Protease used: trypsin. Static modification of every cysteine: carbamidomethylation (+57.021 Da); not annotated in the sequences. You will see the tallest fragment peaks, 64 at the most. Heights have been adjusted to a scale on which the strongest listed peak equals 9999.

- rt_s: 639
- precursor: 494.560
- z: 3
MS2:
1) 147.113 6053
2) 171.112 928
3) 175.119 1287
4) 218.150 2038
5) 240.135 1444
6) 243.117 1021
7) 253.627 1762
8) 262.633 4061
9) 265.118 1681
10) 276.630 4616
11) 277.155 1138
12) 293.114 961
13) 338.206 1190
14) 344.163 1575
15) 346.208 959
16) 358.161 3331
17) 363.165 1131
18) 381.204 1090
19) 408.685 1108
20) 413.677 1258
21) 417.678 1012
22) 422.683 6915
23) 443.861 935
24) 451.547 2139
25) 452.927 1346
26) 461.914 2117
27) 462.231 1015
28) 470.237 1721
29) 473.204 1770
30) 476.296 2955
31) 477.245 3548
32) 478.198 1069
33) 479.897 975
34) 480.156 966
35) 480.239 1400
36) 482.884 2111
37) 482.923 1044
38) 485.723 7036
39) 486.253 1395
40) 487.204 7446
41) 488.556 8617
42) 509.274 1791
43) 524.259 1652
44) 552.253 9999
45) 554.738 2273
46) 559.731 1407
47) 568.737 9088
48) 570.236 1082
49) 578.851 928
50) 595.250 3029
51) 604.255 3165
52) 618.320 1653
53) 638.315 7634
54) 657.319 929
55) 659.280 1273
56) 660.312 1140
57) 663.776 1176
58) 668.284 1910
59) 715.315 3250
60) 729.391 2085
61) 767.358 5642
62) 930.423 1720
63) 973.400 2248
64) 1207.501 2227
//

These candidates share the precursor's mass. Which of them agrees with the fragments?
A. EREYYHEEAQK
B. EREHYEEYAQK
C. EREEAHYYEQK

Chosen: B (EREHYEEYAQK). b and y ion matches: 6 for A, 17 for B and 4 for C.

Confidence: high
Fragment annotation:
- 147.113: y1
- 265.118: int YE-CO
- 276.630: b4++
- 293.114: int YE
- 346.208: y3
- 358.161: b5++
- 363.165: int YAQ
- 413.677: b6-H2O++
- 422.683: b6++
- 451.547: y10+++
- 478.198: b7-H2O++
- 487.204: b7++
- 488.556: precursor-H2O+++
- 509.274: y4
- 524.259: a4
- 552.253: b4
- 559.731: b8-H2O++
- 568.737: b8++
- 595.250: b9-H2O++
- 604.255: b9++
- 638.315: y5
- 659.280: b10-H2O++
- 668.284: b10++
- 715.315: b5
- 767.358: y6
- 930.423: y7
- 973.400: b7
- 1207.501: b9